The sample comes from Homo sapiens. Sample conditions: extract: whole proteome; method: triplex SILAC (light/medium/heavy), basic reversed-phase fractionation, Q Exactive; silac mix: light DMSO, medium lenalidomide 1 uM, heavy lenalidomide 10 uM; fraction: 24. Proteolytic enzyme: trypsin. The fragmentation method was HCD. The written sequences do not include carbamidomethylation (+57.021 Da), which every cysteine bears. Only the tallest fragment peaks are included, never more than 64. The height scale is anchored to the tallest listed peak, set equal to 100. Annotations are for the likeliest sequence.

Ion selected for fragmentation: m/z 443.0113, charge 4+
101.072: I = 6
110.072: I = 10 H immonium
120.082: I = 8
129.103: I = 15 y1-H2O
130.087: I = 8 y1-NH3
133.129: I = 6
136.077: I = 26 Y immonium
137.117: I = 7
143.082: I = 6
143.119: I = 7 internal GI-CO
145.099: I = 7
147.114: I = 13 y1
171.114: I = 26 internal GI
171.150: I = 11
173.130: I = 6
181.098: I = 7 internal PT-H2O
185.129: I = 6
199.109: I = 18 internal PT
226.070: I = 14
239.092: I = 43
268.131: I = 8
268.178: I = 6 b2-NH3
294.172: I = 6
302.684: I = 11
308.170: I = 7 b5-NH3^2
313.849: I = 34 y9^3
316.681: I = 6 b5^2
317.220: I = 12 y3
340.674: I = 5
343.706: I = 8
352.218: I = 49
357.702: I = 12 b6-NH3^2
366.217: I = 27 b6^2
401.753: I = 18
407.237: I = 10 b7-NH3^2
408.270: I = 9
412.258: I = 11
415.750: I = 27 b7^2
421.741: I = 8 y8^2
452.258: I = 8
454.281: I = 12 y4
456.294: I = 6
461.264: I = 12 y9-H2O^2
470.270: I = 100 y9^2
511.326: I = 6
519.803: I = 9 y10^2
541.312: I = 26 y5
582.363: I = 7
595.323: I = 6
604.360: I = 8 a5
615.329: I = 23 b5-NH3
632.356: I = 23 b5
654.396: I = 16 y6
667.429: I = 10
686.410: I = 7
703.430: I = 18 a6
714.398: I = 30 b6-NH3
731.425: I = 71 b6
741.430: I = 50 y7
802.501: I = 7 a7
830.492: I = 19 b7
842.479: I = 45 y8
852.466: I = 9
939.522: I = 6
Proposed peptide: KRPSYVVPTSLSHGIK
Estimated confidence: 99%
Molecular formula: C80H133N23O22 | Precursor mass error: +9.3 ppm | Share of listed intensity explained: 71% | Backbone bonds with an ion: 10 of 15 | Organism: Homo sapiens | Precursor neutral mass: 1768.016 Da | Order taken from the database: K1-Y5, G14-I15